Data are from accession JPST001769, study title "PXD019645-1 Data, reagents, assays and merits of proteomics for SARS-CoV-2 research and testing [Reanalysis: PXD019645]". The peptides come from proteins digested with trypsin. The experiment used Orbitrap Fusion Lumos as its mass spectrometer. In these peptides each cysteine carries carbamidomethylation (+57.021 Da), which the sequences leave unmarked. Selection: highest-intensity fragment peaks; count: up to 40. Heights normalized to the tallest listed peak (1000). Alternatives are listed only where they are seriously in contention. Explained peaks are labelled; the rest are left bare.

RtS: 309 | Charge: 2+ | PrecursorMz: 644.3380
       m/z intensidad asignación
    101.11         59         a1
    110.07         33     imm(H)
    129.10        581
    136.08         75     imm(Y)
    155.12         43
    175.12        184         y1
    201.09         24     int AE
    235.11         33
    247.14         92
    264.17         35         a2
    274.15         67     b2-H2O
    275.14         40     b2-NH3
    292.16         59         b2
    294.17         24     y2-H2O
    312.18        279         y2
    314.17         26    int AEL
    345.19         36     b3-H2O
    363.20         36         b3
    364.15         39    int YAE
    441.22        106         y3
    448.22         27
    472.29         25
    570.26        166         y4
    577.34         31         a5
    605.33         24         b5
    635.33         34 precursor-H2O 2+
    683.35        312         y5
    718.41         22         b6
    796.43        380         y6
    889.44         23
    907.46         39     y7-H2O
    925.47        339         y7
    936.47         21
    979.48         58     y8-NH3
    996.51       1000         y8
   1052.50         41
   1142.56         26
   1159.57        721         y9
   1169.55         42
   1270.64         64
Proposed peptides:
1) KYAELLEEHR - very high, 99%
Modified residues: none; Elemental formula: C57H90N16O18; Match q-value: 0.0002; Order taken from the database: none